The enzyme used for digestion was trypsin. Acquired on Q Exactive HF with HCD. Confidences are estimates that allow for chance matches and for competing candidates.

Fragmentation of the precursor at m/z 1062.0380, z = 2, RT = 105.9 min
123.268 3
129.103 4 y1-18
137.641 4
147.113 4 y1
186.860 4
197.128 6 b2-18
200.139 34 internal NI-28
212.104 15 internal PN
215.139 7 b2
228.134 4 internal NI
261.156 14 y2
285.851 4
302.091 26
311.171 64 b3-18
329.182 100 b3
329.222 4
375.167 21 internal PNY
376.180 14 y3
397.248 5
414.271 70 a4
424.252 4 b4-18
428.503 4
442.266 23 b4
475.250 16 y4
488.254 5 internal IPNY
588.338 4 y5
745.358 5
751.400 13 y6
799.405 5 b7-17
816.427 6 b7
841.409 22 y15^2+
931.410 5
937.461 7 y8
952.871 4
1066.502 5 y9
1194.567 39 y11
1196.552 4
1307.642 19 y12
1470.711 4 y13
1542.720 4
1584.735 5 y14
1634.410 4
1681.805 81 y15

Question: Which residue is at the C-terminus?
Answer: K, lysine.

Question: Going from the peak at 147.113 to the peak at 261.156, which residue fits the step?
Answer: Subtraction gives 114.043, which matches the residue mass of asparagine (N) (114.043).

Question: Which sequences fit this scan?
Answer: LTNIPNYLGAEADYIVDNK - 99%

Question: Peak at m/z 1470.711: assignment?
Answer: The identity of the m/z 1470.711 peak is y13: the last 13 residues (YLGAEADYIVDNK), charge 1+.